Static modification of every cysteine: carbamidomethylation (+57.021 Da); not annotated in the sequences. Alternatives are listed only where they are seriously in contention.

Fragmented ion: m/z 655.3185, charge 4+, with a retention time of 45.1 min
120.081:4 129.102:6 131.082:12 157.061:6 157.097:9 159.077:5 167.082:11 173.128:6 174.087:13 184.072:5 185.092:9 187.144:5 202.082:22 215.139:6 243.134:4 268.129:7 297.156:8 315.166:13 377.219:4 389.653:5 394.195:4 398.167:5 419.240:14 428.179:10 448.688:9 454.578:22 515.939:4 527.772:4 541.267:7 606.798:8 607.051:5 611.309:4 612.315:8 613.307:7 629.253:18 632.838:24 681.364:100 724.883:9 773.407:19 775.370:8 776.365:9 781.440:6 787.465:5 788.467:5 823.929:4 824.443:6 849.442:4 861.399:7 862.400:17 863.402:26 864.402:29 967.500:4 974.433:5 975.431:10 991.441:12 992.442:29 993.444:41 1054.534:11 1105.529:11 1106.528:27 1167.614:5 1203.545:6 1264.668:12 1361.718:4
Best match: SAPSDQSNPSTPSPPLSADSFKPFR with an M+1 precursor - 0.85
Modified residues: none
Calculated mass: 2616.2456 Da
Explained intensity: 39%
Backbone bonds with an ion: 11 of 24
Protein match: Zinc finger protein 704 (ZNF704, Q6ZNC4)
Explained peaks: 419.240 [y3] | 781.440 [y6] | 967.500 [y8] | 1054.534 [y9] | 527.772 [y9²⁺] | 1167.614 [y10] | 1264.668 [y11] | 632.838 [y11²⁺] | 1361.718 [y12] | 681.364 [y12²⁺] | 454.578 [y12³⁺] | 724.883 [y13²⁺] | 773.407 [y14²⁺] | 515.939 [y14³⁺] | 823.929 [y15²⁺] | 159.077 [b2] | 131.082 [a2] | 428.179 [int. PSDQ] | 629.253 [int. PSDQSN] | 120.081 [immonium F]

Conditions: Sample species: Homo sapiens. Which fragmentation method? HCD.